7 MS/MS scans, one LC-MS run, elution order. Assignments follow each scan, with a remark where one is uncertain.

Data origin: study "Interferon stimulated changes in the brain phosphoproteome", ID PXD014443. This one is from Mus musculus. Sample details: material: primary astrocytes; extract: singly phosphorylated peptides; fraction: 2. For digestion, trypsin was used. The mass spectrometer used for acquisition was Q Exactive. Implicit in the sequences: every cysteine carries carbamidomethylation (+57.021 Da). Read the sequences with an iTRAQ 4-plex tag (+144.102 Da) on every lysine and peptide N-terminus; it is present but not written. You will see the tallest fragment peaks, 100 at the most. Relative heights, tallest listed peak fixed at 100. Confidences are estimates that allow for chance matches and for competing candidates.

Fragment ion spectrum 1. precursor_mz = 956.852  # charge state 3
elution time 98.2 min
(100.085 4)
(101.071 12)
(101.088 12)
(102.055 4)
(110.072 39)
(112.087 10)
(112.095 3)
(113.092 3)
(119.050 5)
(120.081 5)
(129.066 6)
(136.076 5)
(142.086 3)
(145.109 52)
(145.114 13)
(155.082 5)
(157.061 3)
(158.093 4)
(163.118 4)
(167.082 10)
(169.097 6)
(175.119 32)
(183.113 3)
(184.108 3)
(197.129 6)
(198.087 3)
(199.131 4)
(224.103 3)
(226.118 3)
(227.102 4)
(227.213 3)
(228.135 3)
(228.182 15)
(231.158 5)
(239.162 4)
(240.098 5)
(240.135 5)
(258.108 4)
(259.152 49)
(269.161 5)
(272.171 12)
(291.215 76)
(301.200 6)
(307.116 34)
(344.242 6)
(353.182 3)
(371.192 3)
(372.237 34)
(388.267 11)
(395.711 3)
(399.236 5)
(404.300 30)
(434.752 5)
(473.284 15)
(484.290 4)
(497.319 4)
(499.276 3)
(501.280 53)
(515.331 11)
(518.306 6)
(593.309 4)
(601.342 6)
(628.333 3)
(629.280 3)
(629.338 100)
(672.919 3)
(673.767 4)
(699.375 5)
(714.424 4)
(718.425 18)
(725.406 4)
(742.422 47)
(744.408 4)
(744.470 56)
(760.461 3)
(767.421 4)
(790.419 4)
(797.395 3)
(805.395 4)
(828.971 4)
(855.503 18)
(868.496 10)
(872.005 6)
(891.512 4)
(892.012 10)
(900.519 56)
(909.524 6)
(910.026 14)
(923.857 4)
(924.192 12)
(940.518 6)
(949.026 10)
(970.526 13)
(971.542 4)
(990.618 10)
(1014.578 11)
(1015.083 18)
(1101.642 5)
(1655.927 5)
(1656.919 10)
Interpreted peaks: 291.215 = y(1) | 404.300 = y(2) | 718.425 = y(5) | 990.618 = y(6) | 744.470 = y(9)++ | 259.152 = b(1) | 372.237 = b(2) | 501.280 = b(3) | 629.338 = b(4) | 742.422 = b(5) | 855.503 = b(6) | 970.526 = b(7) | 515.331 = y(3)-H2O | 1101.642 = y(7)-NH3 | 872.005 = y(12)-H3PO4++ | 900.519 = y(13)-H3PO4++ | 1014.578 = y(15)-H3PO4++ | 231.158 = a(1) | 344.242 = a(2) | 473.284 = a(3) | 601.342 = a(4) | 714.424 = a(5) | 923.857 = p-H3PO4+++ | 240.098 = int EQ-H2O | 258.108 = int EQ | 353.182 = int LEQ-H2O | 371.192 = int LEQ | 101.071 = imm Q | 102.055 = imm E | 145.109 = tag ion | 924.192 = p-H3PO4+++ M+1 | 1015.083 = y(15)-H3PO4++ M+1
Sequence: NLEQILN(deam)GGES(ph)PKQKGQEIK as its M+1 isotope - 90%
Order taken from the database: G8-S11, P12-Q14, G16-E18

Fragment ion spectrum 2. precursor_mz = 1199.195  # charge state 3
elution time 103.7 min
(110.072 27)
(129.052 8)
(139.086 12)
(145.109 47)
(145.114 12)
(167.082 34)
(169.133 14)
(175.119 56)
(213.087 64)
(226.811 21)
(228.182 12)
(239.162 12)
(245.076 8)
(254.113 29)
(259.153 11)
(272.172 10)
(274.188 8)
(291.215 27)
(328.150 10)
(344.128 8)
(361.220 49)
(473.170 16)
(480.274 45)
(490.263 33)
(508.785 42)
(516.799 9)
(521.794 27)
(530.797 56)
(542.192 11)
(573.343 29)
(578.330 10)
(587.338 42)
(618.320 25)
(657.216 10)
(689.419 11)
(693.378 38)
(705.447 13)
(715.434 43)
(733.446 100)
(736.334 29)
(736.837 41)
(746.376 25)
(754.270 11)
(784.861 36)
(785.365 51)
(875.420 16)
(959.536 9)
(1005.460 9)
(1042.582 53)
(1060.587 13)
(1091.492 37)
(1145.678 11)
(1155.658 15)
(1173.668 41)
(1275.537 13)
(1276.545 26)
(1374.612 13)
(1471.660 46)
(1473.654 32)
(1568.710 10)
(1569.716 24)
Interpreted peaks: 175.119 = y(1) | 274.188 = y(2) | 361.220 = y(3) | 490.263 = y(4) | 618.320 = y(5) | 746.376 = y(6) | 875.420 = y(7) | 1091.492 = y(9) | 259.153 = b(1) | 733.446 = b(4) | 959.536 = b(6) | 480.274 = b(6)++ | 1060.587 = b(7) | 530.797 = b(7)++ | 1173.668 = b(8) | 587.338 = b(8)++ | 693.378 = b(10)++ | 1275.537 = y(11)-H3PO4 | 1374.612 = y(12)-H3PO4 | 1471.660 = y(13)-H3PO4 | 736.334 = y(13)-H3PO4++ | 1568.710 = y(14)-H3PO4 | 784.861 = y(14)-H3PO4++ | 715.434 = b(4)-H2O | 1042.582 = b(7)-H2O | 521.794 = b(7)-H2O++ | 1155.658 = b(8)-H2O | 578.330 = b(8)-H2O++ | 705.447 = a(4) | 1145.678 = a(8) | 213.087 = int PD | 245.076 = int ED | 328.150 = int PET | 344.128 = int PDM | 473.170 = int PDME | 145.109 = tag ion | 736.837 = y(13)-H3PO4++ M+1 | 785.365 = y(14)-H3PO4++ M+1 | 1276.545 = y(11)-H3PO4 M+1 | 1569.716 = y(14)-H3PO4 M+1
Sequence: NTTKPETIPDMEDS(ph)PPVS(ph)DSEEQQESVR as its M+2 isotope - 95% / NTTKPETIPDMEDS(ph)PPVSDS(ph)EEQQESVR as its M+2 isotope - 5%
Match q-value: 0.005; Order taken from the database: T2-K4, P5-E6, P9-D10, M11-D19, S20-E21

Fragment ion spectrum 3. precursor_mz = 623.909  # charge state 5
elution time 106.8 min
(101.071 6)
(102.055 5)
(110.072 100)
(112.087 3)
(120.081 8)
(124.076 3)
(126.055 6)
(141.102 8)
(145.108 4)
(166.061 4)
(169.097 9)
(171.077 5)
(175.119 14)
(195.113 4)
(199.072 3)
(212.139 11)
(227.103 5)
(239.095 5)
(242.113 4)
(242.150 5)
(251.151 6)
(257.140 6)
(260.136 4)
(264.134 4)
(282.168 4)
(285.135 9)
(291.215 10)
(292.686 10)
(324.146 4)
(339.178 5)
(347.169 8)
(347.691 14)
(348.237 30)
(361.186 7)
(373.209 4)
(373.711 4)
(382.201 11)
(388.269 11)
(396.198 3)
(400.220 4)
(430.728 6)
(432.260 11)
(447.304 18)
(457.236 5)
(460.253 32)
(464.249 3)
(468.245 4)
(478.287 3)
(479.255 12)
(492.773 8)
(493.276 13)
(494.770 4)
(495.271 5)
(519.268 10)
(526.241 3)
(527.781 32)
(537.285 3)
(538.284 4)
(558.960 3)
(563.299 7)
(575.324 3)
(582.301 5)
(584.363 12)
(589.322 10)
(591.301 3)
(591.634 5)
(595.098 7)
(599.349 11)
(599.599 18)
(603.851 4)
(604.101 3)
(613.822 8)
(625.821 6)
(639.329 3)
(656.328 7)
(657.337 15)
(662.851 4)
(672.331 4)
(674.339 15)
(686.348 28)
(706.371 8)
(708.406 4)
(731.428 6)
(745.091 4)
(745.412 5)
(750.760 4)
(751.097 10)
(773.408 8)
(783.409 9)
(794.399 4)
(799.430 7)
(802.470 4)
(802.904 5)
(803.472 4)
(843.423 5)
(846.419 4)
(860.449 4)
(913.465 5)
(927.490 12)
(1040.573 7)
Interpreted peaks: 175.119 = y(1) | 347.691 = y(5)++ | 260.136 = b(1) | 347.169 = b(2) | 460.253 = b(3) | 686.348 = b(5) | 799.430 = b(6) | 927.490 = b(7) | 1040.573 = b(8) | 589.322 = b(9)++ | 662.851 = b(10)++ | 706.371 = b(11)++ | 783.409 = b(13)++ | 339.178 = y(5)-NH3++ | 382.201 = y(6)-H3PO4++ | 860.449 = y(7)-H3PO4 | 430.728 = y(7)-H3PO4++ | 479.255 = y(8)-H3PO4++ | 527.781 = y(9)-H3PO4++ | 563.299 = y(10)-H3PO4++ | 613.822 = y(11)-H3PO4++ | 657.337 = y(12)-H3PO4++ | 802.904 = y(15)-H3PO4++ | 846.419 = y(16)-H3PO4++ | 843.423 = b(14)-NH3++ | 432.260 = a(3) | 141.102 = int AP-CO | 169.097 = int AP | 195.113 = int PP | 227.103 = int PE | 242.113 = int SPG | 242.150 = int LQ | 251.151 = int LH | 257.140 = int HF-CO | 285.135 = int HF | 468.245 = int PELQ | 101.071 = imm Q | 102.055 = imm E | 110.072 = imm H | 112.087 = imm R-NH3 | 120.081 = imm F | 145.108 = tag ion
Sequence: DSLPELQLHFSPGHSTAPPPS(ph)PHRER as its M+2 isotope - 99%
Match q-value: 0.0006; Order taken from the database: P4-E5, P12-G13, H14-S21, P22-E25

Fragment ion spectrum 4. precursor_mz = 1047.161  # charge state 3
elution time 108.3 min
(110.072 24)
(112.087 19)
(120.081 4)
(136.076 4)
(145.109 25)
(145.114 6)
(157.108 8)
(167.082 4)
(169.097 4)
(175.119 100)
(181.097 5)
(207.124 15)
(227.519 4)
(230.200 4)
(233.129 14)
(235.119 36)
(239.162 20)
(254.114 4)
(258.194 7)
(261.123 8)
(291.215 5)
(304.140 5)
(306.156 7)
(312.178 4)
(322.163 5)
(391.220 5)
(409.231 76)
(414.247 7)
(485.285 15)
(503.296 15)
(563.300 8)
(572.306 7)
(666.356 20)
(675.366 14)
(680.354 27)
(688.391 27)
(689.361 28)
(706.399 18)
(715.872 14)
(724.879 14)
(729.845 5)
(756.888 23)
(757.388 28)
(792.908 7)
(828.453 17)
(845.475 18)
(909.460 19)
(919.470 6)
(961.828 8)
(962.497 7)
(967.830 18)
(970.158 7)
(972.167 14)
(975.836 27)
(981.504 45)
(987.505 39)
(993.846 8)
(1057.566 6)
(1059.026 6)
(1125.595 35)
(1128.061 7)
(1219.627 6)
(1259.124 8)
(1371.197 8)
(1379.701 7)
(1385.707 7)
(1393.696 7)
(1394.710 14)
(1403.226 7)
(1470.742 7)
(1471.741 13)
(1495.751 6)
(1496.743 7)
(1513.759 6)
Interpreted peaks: 175.119 = y(1) | 312.178 = y(2) | 409.231 = y(3) | 258.194 = b(1) | 503.296 = b(4) | 845.475 = b(6) | 157.108 = y(1)-H2O | 391.220 = y(3)-H2O | 688.391 = y(6)-H3PO4 | 756.888 = y(13)-H3PO4++ | 909.460 = y(16)-H3PO4++ | 414.247 = b(3)-H2O | 485.285 = b(4)-H2O | 828.453 = b(6)-NH3 | 1125.595 = b(9)-H3PO4 | 563.300 = b(9)-H3PO4++ | 680.354 = b(11)-H3PO4++ | 715.872 = b(12)-H3PO4++ | 919.470 = b(15)-H3PO4++ | 1128.061 = b(19)-H3PO4++ | 230.200 = a(1) | 169.097 = int AP | 207.124 = int PH-CO | 233.129 = int PY-CO | 235.119 = int PH | 261.123 = int PY | 306.156 = int PHA | 110.072 = imm H | 112.087 = imm R-NH3 | 120.081 = imm F | 136.076 = imm Y | 145.109 = tag ion | 757.388 = y(13)-H3PO4++ M+1
Sequence: LSSAWRPNS(ph)PHAPYFSSSRPLS(ph)PHR as its M+1 isotope - 70% / LSSAWRPNS(ph)PHAPYFSSS(ph)RPLSPHR as its M+1 isotope - 10% / LSSAWRPNS(ph)PHAPYFS(ph)SSRPLSPHR as its M+1 isotope - 5% / LSSAWRPNS(ph)PHAPYFSS(ph)SRPLSPHR as its M+1 isotope - 5%

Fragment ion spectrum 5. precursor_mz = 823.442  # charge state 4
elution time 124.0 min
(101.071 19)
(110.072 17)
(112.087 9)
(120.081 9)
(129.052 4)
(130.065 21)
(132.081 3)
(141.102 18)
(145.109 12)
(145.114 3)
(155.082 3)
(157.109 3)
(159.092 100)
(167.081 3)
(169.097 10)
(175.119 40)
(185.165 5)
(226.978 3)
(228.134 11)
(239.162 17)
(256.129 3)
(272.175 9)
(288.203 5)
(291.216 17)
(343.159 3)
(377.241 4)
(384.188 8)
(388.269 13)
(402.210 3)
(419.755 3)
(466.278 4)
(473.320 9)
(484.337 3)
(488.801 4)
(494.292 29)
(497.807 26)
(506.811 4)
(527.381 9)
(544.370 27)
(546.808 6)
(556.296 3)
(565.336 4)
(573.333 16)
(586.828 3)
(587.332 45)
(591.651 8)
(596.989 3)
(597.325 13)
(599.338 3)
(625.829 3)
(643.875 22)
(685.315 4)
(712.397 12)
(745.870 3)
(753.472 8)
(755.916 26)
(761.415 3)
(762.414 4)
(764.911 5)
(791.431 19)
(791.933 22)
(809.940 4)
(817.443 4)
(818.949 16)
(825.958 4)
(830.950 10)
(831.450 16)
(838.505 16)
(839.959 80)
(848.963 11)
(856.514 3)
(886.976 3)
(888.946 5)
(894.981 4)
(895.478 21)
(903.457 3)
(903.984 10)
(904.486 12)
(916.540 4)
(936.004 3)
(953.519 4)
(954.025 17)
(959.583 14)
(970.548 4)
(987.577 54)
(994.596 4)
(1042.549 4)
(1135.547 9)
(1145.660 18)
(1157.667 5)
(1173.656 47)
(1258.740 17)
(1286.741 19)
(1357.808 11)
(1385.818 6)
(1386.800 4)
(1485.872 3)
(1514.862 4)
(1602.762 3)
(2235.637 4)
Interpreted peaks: 175.119 = y(1) | 544.370 = y(3) | 888.946 = y(16)++ | 527.381 = b(3) | 753.472 = b(5) | 377.241 = b(5)++ | 916.540 = b(6) | 987.577 = b(7) | 494.292 = b(7)++ | 1173.656 = b(8) | 587.332 = b(8)++ | 1286.741 = b(9) | 643.875 = b(9)++ | 1385.818 = b(10) | 157.109 = y(1)-H2O | 838.505 = y(7)-H3PO4 | 419.755 = y(7)-H3PO4++ | 994.596 = y(8)-H3PO4 | 497.807 = y(8)-H3PO4++ | 712.397 = y(13)-H3PO4++ | 755.916 = y(14)-H3PO4++ | 791.431 = y(15)-H3PO4++ | 839.959 = y(16)-H3PO4++ | 903.984 = y(17)-H3PO4++ | 953.519 = y(18)-H3PO4++ | 970.548 = b(7)-NH3 | 959.583 = a(7) | 1145.660 = a(8) | 1258.740 = a(9) | 1357.808 = a(10) | 141.102 = int PA-CO | 155.082 = int PG | 169.097 = int PA | 228.134 = int VQ | 256.129 = int PAS | 384.188 = int QPAS | 101.071 = imm Q | 112.087 = imm R-NH3 | 159.092 = imm W | 145.109 = tag ion | 791.933 = y(15)-H3PO4++ M+1 | 904.486 = y(17)-H3PO4++ M+1 | 954.025 = y(18)-H3PO4++ M+1
Sequence: LIRPEYAWIVQPASGAVSDRPGAS(ph)PKR as its M+1 isotope - 95%
Order taken from the database: L1-R3, P4-E5, P12-S24, P25-K26

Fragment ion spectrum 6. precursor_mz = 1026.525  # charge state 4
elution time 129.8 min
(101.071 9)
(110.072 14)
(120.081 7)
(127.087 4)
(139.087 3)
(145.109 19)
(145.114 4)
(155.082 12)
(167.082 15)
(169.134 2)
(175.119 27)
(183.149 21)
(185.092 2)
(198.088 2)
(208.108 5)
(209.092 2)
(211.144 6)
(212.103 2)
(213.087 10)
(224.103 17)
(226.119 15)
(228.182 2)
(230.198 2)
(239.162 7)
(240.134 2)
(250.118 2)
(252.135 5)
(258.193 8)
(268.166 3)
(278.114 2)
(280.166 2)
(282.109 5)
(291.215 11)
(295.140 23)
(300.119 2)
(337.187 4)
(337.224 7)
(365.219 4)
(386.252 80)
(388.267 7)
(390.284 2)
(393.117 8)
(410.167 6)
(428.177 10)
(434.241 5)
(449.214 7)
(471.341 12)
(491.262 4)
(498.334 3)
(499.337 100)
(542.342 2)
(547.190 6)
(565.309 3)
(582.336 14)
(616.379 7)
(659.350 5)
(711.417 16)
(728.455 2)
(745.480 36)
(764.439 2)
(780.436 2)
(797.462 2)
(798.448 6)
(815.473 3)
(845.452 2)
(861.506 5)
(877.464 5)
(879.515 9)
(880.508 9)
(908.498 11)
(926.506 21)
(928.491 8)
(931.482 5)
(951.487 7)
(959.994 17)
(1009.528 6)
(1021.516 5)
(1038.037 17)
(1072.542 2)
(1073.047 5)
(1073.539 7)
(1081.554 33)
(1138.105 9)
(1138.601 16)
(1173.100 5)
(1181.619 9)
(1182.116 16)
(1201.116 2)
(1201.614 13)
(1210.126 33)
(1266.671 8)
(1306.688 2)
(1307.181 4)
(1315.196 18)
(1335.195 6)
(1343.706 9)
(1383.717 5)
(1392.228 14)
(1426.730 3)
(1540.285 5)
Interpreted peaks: 175.119 = y(1) | 745.480 = y(5) | 931.482 = y(16)++ | 959.994 = y(17)++ | 1009.528 = y(18)++ | 1038.037 = y(19)++ | 1081.554 = y(20)++ | 1138.105 = y(21)++ | 1181.619 = y(22)++ | 1210.126 = y(23)++ | 1266.671 = y(24)++ | 1315.196 = y(25)++ | 1343.706 = y(26)++ | 1392.228 = y(27)++ | 928.491 = y(27)+++ | 258.193 = b(1) | 386.252 = b(2) | 499.337 = b(3) | 711.417 = b(5) | 798.448 = b(6) | 926.506 = b(7) | 728.455 = y(5)-NH3 | 951.487 = y(17)-NH3++ | 1072.542 = y(20)-H2O++ | 1073.047 = y(20)-NH3++ | 1173.100 = y(22)-NH3++ | 1201.116 = y(23)-H2O++ | 1201.614 = y(23)-NH3++ | 1306.688 = y(25)-NH3++ | 1335.195 = y(26)-NH3++ | 1383.717 = y(27)-NH3++ | 1426.730 = y(28)-H3PO4++ | 780.436 = b(6)-H2O | 908.498 = b(7)-H2O | 230.198 = a(1) | 471.341 = a(3) | 1021.516 = p-H2O++++ | 127.087 = int PG-CO | 155.082 = int PG | 183.149 = int IP-CO | 185.092 = int PD-CO | 211.144 = int IP | 213.087 = int PD | 226.119 = int QP | 252.135 = int PGP | 268.166 = int GPL | 282.109 = int PDS-H2O | 300.119 = int PDS | 365.219 = int PGPL | 393.117 = int PQS(ph) | 428.177 = int PDSQ | 547.190 = int PQS(ph)PG | 101.071 = imm Q | 145.109 = tag ion | 1073.539 = y(20)-NH3++ M+1 | 1138.601 = y(21)++ M+1 | 1182.116 = y(22)++ M+1 | 1307.181 = y(25)-NH3++ M+1
Sequence: IQIPDSQPQS(ph)PGPLGSLSGVGSSGGLSNRNEDNALKR as its M+2 isotope - 98%
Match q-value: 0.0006; Order taken from the database: P4-D5, P8-S10, S22-D32, N33-K36

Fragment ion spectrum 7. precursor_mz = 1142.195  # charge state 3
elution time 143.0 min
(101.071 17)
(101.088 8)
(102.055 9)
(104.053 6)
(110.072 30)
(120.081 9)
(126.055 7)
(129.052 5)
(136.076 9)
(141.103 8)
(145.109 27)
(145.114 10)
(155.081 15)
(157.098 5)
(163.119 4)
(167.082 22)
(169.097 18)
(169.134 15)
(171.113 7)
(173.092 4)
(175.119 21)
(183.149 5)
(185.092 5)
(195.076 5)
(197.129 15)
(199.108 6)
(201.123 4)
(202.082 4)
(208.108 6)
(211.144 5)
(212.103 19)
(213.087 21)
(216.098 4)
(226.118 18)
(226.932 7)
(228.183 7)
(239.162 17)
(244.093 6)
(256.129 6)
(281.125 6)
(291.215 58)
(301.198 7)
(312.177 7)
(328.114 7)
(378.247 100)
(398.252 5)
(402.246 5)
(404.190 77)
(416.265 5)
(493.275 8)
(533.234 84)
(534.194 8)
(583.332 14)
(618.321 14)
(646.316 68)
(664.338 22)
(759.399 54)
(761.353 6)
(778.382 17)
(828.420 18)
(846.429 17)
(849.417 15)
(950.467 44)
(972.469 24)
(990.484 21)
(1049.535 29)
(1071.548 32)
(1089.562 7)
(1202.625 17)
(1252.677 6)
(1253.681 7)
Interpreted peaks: 291.215 = y(1) | 378.247 = y(2) | 493.275 = y(3) | 664.338 = y(5) | 778.382 = y(6) | 849.417 = y(7) | 950.467 = y(8) | 1049.535 = y(9) | 404.190 = b(3) | 533.234 = b(4) | 646.316 = b(5) | 759.399 = b(6) | 846.429 = b(7) | 990.484 = b(9) | 1089.562 = b(10) | 761.353 = y(6)-NH3 | 828.420 = b(7)-H2O | 972.469 = b(9)-H2O | 1071.548 = b(10)-H2O | 618.321 = a(5) | 155.081 = int TA-H2O | 173.092 = int TA | 201.123 = int LS | 202.082 = int NS | 212.103 = int PN | 102.055 = imm E | 104.053 = imm M | 145.109 = tag ion
Sequence: GSDELLSGSVLSS(ph)PNSNMSGMVVTANGNDSK as its M+2 isotope - 60% / GSDELLSGSVLSSPNSNMS(ph)GMVVTANGNDSK as its M+2 isotope - 15% / GSDELLSGSVLSSPNS(ph)NMSGMVVTANGNDSK as its M+2 isotope - 10% / GSDELLSGSVLS(ph)SPNSNMSGMVVTANGNDSK as its M+2 isotope - 10%